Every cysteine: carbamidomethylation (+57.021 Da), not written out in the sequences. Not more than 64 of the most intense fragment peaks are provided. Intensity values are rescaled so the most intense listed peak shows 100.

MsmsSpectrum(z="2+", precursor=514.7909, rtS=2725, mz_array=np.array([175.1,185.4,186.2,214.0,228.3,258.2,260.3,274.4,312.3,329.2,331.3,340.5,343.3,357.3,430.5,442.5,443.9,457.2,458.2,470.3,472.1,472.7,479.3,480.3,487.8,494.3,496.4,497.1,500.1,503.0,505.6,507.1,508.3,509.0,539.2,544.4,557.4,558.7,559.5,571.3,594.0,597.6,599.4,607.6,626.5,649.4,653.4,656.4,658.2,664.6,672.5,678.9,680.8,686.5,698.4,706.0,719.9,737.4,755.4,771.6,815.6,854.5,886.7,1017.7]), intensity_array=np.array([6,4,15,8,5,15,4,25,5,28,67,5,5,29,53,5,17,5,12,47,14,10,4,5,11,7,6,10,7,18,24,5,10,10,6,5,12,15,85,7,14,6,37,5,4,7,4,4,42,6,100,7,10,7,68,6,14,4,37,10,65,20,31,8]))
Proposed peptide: AADVLEVGVR
Probability: 99%
Mods: none
Precursor mass error: +1.0 ppm
Cleavages seen: 8 of 9
Peptide ends: one end was not made by the enzyme
Annotated peaks:
y1 175.1
b3 258.2
y2 274.4
a4 329.2
y3 331.3
b4 357.3
y4 430.5
y8^2 443.9
b5 470.3
p-H2O^2 505.6
y5 559.5
a6 571.3
b6 599.4
y6 672.5
b7 698.4
b8-H2O 737.4
b8 755.4
y7 771.6
b9 854.5
y8 886.7

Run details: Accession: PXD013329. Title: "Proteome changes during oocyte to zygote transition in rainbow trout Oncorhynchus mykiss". The biological source of the sample is Oncorhynchus mykiss. Conditions of this sample: material: egg; extract: 1% SDS lysate, in-gel trypsin digest. Digest: trypsin. Mass spectrometer LTQ Orbitrap Elite, fragmentation CID. Fragment m/z values are accurate only to about 0.5.